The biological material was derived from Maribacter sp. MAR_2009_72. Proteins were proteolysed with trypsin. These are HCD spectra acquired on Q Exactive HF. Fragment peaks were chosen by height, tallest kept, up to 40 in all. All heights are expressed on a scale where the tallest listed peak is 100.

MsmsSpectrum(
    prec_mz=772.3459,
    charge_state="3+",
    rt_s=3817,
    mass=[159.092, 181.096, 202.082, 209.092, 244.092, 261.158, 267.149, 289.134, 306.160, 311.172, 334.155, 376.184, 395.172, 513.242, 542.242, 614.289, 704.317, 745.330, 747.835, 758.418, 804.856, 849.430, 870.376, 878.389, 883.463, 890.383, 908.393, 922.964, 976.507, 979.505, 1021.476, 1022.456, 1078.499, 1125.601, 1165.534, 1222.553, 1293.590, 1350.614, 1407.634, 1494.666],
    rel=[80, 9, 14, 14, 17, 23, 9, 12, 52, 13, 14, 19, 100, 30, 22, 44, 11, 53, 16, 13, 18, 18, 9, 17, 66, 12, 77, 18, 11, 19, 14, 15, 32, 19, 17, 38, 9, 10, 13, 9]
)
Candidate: EPWFFNSGGAGSGLYMTHDGGK
Chance of being right: 0.99
Chemical formula: C104H143N27O32S
Error: +2.0 ppm
Source protein: Sortilin N-terminal domain-containing protein (SAMN05192545_0989, A0ABY0U926)
Location: 216-237
Neutral mass: 2314.016 Da
Residues the ladder does not order: E1-F4, G20-K22
Identified fragments: immonium W (159.092), internal NS (202.082), b2-H2O (209.092), y3 (261.158), internal WF-CO (306.160), internal WF (334.155), y4 (376.184), b3-H2O (395.172), y5 (513.242), b4-H2O (542.242), y6 (614.289), y15(2+) (704.317), y7 (745.330), y16(2+) (747.835), y17(2+) (804.856), y18(2+) (878.389), b7-H2O (890.383), b7 (908.393), y9 (1021.476), y10 (1078.499), y11 (1165.534), y12 (1222.553), y13 (1293.590), y14 (1350.614), b14 (1407.634), y16 (1494.666)